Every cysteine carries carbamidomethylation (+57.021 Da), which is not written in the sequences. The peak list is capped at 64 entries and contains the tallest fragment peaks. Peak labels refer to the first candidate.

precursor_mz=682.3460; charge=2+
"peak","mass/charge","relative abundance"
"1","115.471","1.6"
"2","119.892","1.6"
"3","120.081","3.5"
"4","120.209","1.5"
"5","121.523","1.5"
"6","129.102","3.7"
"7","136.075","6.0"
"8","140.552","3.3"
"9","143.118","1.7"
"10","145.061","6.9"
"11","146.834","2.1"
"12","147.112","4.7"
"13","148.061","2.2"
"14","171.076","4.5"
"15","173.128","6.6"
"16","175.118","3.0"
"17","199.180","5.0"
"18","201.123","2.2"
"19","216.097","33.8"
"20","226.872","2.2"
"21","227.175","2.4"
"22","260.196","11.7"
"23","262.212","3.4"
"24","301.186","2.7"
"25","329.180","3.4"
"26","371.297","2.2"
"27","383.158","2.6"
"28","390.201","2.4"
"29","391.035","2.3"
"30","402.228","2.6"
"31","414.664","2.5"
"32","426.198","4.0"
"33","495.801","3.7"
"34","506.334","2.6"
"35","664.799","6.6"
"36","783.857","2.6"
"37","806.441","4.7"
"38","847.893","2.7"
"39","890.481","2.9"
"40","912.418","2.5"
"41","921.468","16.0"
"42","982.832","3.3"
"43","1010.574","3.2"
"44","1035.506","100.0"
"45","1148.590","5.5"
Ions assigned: 147.11 (y1) | 260.20 (y2) | 506.33 (y4) | 806.44 (y7) | 921.47 (y8) | 1035.51 (y9) | 1148.59 (y10) | 145.06 (b2) | 216.10 (b3) | 329.18 (b4) | 129.10 (y1-H2O) | 426.20 (b5-NH3) | 301.19 (a4) | 120.08 (immonium F)
Suggested sequence: SGALNS[+27.9949]NDAFVLK
Estimated probability: 90%
Alternatives: nothing close
PTMs: formylation on S6
Chemical formula: C59H94N16O21
Calculated mass: 1362.6779 Da
Error: -0.4 ppm
Intensity explained: 69%
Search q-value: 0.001
Organism: Mus musculus
Measured neutral mass: 1362.677 Da
Stretches of unproven order: S1-G2, N7-A9, F10-V11

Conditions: Species: Mus musculus. Sample conditions: material: CD4+ effector T cells; extract: Strep-Tactin affinity purification of PD-1 complexes. The protein sample was treated with trypsin for digestion. Spectra were acquired on Orbitrap Fusion Lumos. Multiply charged fragments may be listed at their singly charged m/z, since the data were charge-deconvoluted.